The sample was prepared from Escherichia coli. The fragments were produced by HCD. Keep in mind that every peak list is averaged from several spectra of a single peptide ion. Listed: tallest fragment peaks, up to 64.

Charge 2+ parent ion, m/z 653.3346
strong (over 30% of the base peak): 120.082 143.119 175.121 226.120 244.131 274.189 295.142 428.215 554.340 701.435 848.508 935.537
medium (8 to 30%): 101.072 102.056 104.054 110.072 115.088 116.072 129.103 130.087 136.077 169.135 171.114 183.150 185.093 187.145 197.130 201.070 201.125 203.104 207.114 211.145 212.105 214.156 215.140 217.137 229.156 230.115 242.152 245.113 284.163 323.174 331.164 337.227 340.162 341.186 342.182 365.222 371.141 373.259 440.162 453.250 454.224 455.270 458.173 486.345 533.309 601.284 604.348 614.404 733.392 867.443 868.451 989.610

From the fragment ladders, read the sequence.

In neutral form, the 2+ precursor at m/z 653.3346 has a mass of 1304.655 Da.

From the C-terminus, the y series, with water plus one proton (19.018) as its origin:
y1 175.121: +156.103 = R
y2 274.189: +99.068 = V
y3 373.259: +99.070 = V
y4 486.345: +113.086 = L/I
y5 614.404: +128.059 = Q
y6 701.435: +87.031 = S
y7 848.508: +147.073 = F
y8 935.537: +87.029 = S
Subtract the last y ion from the whole peptide (MH+): 370.12 = a gap, not read here

The b ladder begins at 1.007 (a proton) and is read from the N-terminus:
b 371.141: +370.134 = a gap, not read here
b 458.173: +87.032 = S

Combined: [gap 370.134]SFSQLVVR. These steps give only the mass of each gap. Leu and Ile weigh the same, so both are written L.

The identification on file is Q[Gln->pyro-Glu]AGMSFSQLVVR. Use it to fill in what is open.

Gap 370.134 -> Q[Gln->pyro-Glu]AGM (370.131)
Total: 1304.655 Da calculated, 1304.655 Da from the precursor.

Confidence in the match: almost certain, 99%
Peak identities: 101.072 -> immonium Q | 104.054 -> immonium M | 120.082 -> immonium F | 175.121 -> y1 | 212.105 -> a3 | 274.189 -> y2 | 371.141 -> b4 | 373.259 -> y3 | 440.162 -> b5-H2O | 458.173 -> b5 | 486.345 -> y4 | 614.404 -> y5 | 701.435 -> y6 | 848.508 -> y7 | 935.537 -> y8